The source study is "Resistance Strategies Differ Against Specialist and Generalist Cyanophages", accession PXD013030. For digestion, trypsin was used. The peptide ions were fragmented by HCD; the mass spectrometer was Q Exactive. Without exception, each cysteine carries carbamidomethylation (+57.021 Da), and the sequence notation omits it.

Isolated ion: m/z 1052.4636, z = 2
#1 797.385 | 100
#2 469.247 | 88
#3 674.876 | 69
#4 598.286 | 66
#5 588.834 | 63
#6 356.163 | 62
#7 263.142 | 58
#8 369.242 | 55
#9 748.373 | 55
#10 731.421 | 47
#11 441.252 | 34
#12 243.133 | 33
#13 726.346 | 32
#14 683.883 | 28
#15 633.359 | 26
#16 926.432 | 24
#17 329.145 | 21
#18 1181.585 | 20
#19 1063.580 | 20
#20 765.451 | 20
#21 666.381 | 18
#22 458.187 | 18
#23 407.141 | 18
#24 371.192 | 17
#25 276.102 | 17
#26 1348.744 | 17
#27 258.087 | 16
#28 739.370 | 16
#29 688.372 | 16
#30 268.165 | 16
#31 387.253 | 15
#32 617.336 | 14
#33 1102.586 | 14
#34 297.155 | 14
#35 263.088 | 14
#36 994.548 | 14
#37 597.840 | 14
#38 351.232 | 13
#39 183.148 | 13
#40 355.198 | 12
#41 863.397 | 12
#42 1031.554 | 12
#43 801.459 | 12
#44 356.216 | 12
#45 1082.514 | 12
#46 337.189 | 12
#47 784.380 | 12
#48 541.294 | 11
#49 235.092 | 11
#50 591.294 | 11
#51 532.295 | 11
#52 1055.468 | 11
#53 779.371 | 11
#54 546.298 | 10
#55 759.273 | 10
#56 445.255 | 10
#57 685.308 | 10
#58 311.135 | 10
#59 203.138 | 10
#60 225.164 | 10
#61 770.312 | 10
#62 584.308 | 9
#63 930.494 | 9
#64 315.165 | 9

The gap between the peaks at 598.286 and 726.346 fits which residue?
The peaks are 128.060 apart, matching glutamine (Q) with residue mass 128.059.

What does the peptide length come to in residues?
A total of 19 residues.

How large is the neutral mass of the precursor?
2102.913 Da, found by subtracting 1.00728 from the m/z and multiplying the difference by 2.

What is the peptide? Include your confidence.
(pyro)-QMLLEQAEEGEDPIGSMMI
Est. probability: 0.99
Competing matches: n/a

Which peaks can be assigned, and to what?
{"y2+": 263.142, "y7+": 748.373, "y8+": 863.397, "b3+": 356.163, "b4+": 469.247, "b5+": 598.286, "b6+": 726.346, "b7+": 797.385, "b8+": 926.432, "b9+": 1055.468, "b7-H2O+": 779.371, "a4+": 441.252, "int PIG": 268.165, "int GSM": 276.102, "int EQA-H2O": 311.135, "int EQA": 329.145, "int PIGS": 355.198, "int LLE": 356.216, "int LEQ": 371.192, "int GSMM": 407.141, "int EQAE": 458.187}

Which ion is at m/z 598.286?
The peak at m/z 598.286 is the ion b5+, which here means the first 5 residues (QMLLE), charge 1+.